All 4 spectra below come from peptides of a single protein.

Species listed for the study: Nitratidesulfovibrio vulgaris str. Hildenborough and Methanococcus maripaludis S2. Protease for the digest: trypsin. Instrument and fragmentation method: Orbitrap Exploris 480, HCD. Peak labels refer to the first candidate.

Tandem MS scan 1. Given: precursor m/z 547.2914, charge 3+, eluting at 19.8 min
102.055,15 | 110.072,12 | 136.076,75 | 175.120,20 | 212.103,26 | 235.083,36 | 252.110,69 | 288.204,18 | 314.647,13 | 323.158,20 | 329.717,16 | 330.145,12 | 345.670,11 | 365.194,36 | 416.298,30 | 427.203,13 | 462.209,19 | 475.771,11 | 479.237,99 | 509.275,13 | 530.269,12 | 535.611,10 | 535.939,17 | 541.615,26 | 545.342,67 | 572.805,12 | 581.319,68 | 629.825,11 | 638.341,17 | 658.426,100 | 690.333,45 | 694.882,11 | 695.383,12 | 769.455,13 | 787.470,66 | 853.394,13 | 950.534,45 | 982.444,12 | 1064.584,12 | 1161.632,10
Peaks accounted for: 175.12 is y(1) +R; 288.20 is y(2) +L; 416.30 is y(3) +K; 545.34 is y(4) +E; 658.43 is y(5) +L; 329.72 is y(5)++; 787.47 is y(6) +E; 950.53 is y(7) +Y; 475.77 is y(7)++; 1064.58 is y(8) +N; 1161.63 is y(9) +P; 581.32 is y(9)++; 638.34 is y(10)++ +N; 694.88 is y(11)++ +L; 509.28 is y(12)+++ +H; 252.11 is b(2) +NH; 365.19 is b(3) +L; 479.24 is b(4) +N; 690.33 is b(6) +PN; 345.67 is b(6)++; 853.39 is b(7) +Y; 427.20 is b(7)++; 982.44 is b(8) +E; 769.46 is y(6)-H2O; 572.81 is y(9)-NH3++; 629.83 is y(10)-NH3++; 235.08 is b(2)-NH3; 462.21 is b(4)-NH3; 541.62 is prec-NH3+++; 212.10 is int NP; 102.06 is imm E; 110.07 is imm H; 136.08 is imm Y; 695.38 is y(11)++ 13C
Best match: NHLNPNYELEKLR
Estimated confidence: 99%

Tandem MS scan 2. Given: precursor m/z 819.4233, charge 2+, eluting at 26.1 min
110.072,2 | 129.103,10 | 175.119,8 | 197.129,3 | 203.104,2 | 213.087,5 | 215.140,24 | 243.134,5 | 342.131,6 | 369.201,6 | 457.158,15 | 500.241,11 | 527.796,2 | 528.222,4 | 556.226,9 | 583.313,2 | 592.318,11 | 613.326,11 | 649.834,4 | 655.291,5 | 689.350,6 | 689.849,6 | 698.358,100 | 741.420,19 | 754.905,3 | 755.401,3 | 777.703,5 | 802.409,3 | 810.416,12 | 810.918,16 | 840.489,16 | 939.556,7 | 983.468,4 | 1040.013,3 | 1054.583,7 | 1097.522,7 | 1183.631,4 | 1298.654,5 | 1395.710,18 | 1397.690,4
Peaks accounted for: 175.12 is y(1) +R; 369.20 is y(3) +GH; 500.24 is y(4) +M; 613.33 is y(5) +I; 741.42 is y(6) +K; 840.49 is y(7) +V; 939.56 is y(8) +V; 1054.58 is y(9) +D; 527.80 is y(9)++; 1183.63 is y(10) +E; 592.32 is y(10)++; 1298.65 is y(11) +D; 649.83 is y(11)++; 1395.71 is y(12) +P; 698.36 is y(12)++; 754.91 is y(13)++ +I; 243.13 is b(2) +EI; 583.31 is y(10)-H2O++; 689.35 is y(12)-H2O++; 689.85 is y(12)-NH3++; 215.14 is a(2); 810.42 is prec-H2O++; 213.09 is int PD; 342.13 is int PDE; 457.16 is int PDED; 556.23 is int PDEDV; 655.29 is int PDEDVV; 110.07 is imm H; 755.40 is y(13)++ 13C; 810.92 is prec-H2O++ 13C
Best match: EIPDEDVVKIMGHR
Estimated confidence: 99%

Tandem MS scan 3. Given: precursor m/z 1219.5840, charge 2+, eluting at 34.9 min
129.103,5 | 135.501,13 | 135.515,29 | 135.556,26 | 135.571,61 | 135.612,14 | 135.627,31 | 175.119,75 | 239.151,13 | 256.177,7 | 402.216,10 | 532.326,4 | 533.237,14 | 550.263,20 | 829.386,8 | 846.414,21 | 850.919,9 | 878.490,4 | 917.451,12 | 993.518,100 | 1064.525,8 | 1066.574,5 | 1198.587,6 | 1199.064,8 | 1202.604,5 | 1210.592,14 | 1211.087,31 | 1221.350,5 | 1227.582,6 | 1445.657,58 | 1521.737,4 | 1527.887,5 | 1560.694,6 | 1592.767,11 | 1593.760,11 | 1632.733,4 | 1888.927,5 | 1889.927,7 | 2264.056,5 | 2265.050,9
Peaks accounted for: 175.12 is y(1) +R; 550.26 is y(4) +PYD; 846.41 is y(7) +PAQ; 917.45 is y(8) +A; 1064.53 is y(9) +F; 1227.58 is y(10) +Y; 1445.66 is y(12) +SM; 1560.69 is y(13) +D; 256.18 is b(2) +VR; 532.33 is b(4) +YI; 878.49 is b(7) +QFA; 993.52 is b(8) +D; 1521.74 is b(12); 1592.77 is b(13) +A; 1888.93 is b(16) +PAQ; 2264.06 is b(19) +PYD; 533.24 is y(4)-NH3; 829.39 is y(7)-NH3; 239.15 is b(2)-NH3; 402.22 is b(3)-NH3; 1210.59 is prec-H2O++; 1211.09 is prec-NH3++; 1593.76 is b(13) 13C; 1889.93 is b(16) 13C; 2265.05 is b(19) 13C
Best match: VRYIQFADSMYFAPAQPYDR
Estimated confidence: 99%

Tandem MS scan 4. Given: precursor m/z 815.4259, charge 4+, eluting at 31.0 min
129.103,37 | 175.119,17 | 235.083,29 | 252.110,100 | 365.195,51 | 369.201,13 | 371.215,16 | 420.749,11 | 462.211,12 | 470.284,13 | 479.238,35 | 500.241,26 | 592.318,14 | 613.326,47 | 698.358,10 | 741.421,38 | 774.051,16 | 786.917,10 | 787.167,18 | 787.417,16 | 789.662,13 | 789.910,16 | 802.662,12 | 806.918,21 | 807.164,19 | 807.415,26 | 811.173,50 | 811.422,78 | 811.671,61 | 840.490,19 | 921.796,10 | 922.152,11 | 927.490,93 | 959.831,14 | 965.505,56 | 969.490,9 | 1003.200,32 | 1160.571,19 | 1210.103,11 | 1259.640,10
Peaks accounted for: 175.12 is y(1) +R; 369.20 is y(3) +GH; 500.24 is y(4) +M; 613.33 is y(5) +I; 741.42 is y(6) +K; 371.22 is y(6)++; 840.49 is y(7) +V; 420.75 is y(7)++; 470.28 is y(8)++ +V; 592.32 is y(10)++ +ED; 698.36 is y(12)++ +PD; 927.49 is y(23)+++; 965.51 is y(24)+++ +N; 1003.20 is y(25)+++ +L; 786.92 is y(26)++++ +H; 252.11 is b(2) +NH; 365.20 is b(3) +L; 479.24 is b(4) +N; 811.42 is b(13)++; 1160.57 is b(19)++; 774.05 is b(19)+++; 1210.10 is b(20)++ +V; 1259.64 is b(21)++ +V; 235.08 is b(2)-NH3; 462.21 is b(4)-NH3; 811.17 is prec-NH3++++; 787.17 is y(26)++++ 13C; 787.42 is y(26)++++ 13C2
Best match: NHLNPNYELEKLREIPDEDVVKIMGHR
Estimated confidence: 99%

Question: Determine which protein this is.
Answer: Methyl-coenzyme M reductase subunit gamma (mcrG, Q6LWZ6, Methanococcus maripaludis).

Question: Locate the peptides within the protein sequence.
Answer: NHLNPNYELEKLR (20-32), NHLNPNYELEKLREIPDEDVVKIMGHR (20-46), EIPDEDVVKIMGHR (33-46), VRYIQFADSMYFAPAQPYDR (85-104).

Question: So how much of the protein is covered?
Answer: Coverage = 47/260 residues = 18%.